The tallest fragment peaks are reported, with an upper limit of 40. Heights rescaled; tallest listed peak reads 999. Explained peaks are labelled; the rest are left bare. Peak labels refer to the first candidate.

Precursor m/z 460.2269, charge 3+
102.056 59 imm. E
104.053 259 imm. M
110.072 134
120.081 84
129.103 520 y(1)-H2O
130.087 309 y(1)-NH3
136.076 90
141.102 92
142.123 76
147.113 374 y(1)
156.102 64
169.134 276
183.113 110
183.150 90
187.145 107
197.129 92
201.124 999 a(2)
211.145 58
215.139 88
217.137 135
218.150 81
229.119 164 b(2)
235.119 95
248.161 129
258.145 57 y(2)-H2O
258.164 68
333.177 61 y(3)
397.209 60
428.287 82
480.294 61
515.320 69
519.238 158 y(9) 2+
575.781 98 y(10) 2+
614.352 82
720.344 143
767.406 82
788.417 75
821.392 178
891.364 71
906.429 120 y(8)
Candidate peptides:
1. DLLMNDRSTGEK	high
Mods: none
Monoisotopic mass: 1377.6558 Da
Error: +2.2 ppm
Cleavages seen: 5 of 11
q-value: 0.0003
Organism: Mus musculus
Order not fixed by the main ion series: D1-L2, N5-T9, G10-E11

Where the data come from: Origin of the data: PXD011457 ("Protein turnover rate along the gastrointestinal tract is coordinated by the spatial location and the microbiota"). Species sampled: Mus musculus. Sample conditions: fraction: SAX fraction pH 11. The peptides come from proteins digested with trypsin. Tandem mass spectra were obtained by HCD.